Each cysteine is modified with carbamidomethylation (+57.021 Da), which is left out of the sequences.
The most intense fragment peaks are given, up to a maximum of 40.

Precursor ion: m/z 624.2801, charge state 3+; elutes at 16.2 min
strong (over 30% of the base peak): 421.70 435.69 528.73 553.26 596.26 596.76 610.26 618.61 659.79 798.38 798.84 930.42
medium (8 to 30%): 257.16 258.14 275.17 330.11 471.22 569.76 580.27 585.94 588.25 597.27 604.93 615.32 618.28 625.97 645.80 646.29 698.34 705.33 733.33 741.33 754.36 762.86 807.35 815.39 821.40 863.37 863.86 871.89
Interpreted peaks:
- y2, 275.17
- y4, 553.26
- y6, 815.39
- y7, 930.42
- y9²⁺, 569.76
- y13²⁺, 821.40
- y14³⁺, 585.94
- b5, 646.29
- b6, 733.33
- b7²⁺, 435.69
- b8²⁺, 471.22
- b9²⁺, 528.73
- b10²⁺, 610.26
- b11²⁺, 659.79
- b12²⁺, 741.33
- b13²⁺, 798.84
- y2-H2O, 257.16
- y2-NH3, 258.14
- y6-NH3, 798.38
- a6, 705.33
- parent-H2O³⁺, 618.28
- parent-NH3³⁺, 618.61
Plausible peptides:
* DNYRPSHADYVYDQK (prob. 0.99)
Calculated mass: 1869.8282 Da
Share of listed intensity explained: 71%
Bond coverage: 11 of 14

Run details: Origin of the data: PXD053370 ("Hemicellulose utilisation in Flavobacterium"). Organism: Flavobacterium sp. F52. Experimental condition: material: whole cells; medium: minimal A medium with glucose. Protein digestion was performed with trypsin. Instrument: Orbitrap Fusion.